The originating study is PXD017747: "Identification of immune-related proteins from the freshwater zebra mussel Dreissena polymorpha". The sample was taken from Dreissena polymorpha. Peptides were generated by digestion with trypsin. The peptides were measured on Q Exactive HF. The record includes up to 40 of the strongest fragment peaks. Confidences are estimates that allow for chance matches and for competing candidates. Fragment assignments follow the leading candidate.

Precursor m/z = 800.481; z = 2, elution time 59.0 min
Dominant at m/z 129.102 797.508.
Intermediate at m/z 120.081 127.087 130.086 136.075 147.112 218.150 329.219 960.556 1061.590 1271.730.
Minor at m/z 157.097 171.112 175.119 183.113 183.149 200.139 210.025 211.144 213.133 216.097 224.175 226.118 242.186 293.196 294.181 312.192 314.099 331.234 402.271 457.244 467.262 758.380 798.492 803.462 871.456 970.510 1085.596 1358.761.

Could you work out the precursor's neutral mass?
The value is 1598.947 Da, the product of (m/z − 1.00728) and 2.

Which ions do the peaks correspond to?
129.102 → y1-H2O
130.086 → y1-NH3
136.075 → immonium Y
147.112 → y1
171.112 → internal GL
183.149 → internal PL-CO
200.139 → y2-H2O
211.144 → internal PL
218.150 → y2
224.175 → b2-H2O
226.118 → internal PQ
242.186 → b2
312.192 → b3-NH3
329.219 → b3
331.234 → y3
402.271 → y4
467.262 → internal PQGLA
803.462 → b7
960.556 → y9
1061.590 → y10
1085.596 → b10
1271.730 → y12
1358.761 → y13

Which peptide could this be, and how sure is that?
{"KLSPLTYPQGLALAK": "99%"}

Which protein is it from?
Uncharacterized protein (DPMN_034736, A0A9D4M814), residues 133 to 147.

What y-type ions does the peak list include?
y1, y2, y3, y4, y9, y10, y12 and y13.

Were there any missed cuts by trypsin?
missed=1; after K1.

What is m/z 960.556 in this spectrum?
m/z 960.556: y9, the last 9 residues (YPQGLALAK), charge 1+.